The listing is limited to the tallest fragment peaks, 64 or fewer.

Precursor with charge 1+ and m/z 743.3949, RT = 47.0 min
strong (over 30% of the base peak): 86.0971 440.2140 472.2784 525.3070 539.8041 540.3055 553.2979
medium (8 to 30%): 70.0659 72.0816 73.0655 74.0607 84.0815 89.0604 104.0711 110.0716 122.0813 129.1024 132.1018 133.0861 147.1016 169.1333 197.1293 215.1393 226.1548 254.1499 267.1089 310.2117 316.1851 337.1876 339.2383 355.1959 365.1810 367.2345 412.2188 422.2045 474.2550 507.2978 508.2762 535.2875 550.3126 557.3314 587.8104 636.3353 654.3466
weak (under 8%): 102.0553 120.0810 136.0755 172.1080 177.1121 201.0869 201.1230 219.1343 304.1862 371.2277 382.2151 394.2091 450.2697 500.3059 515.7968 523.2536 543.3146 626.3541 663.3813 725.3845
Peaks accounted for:
* 70.0659 = P immonium
* 72.0816 = V immonium
* 74.0607 = T immonium
* 86.0971 = L/I immonium
* 102.0553 = E immonium
* 254.1499 = int GPV
* 304.1862 = y(3)
* 310.2117 = int PVI
* 367.2345 = int GPVI
* 412.2188 = a(5)
* 422.2045 = b(5)-H2O
* 440.2140 = b(5)
* 500.3059 = y(5)
* 525.3070 = a(6)
* 535.2875 = b(6)-H2O
* 553.2979 = b(6)
* 557.3314 = y(6)
* 626.3541 = a(7)
* 636.3353 = b(7)-H2O
* 654.3466 = b(7)
* 725.3845 = precursor-H2O
Candidate peptides: {"GEGPVITA": "confident"}
Molecular formula: C32H54N8O12 | Calculated mass: 742.3861 Da | Precursor error: +2.0 ppm | Cleavages seen: 5 of 7 | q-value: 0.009 | Protein: Lon protease homolog, mitochondrial (LONP1, P36776) | Location: 104-111 | Organism: Homo sapiens | Precursor neutral mass: 742.388 Da | Order not fixed by the main ion series: G1-E2, P4-V5

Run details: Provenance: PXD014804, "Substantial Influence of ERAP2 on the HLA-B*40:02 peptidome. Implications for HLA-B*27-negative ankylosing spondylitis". The analysed material came from Homo sapiens. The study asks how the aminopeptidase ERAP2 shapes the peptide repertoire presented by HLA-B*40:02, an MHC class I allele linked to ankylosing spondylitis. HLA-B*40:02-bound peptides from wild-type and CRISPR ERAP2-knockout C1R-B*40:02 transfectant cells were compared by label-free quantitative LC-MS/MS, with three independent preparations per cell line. The sample: strain: HMy2.C1R transfected with HLA-B*40:02; material: B lymphoblastoid cells; extract: HLA class I-bound peptides (W6/32 immunoaffinity, acid elution). The peptides went into the measurement without being digested by a protease. Mass spectrometer Q Exactive, fragmentation HCD.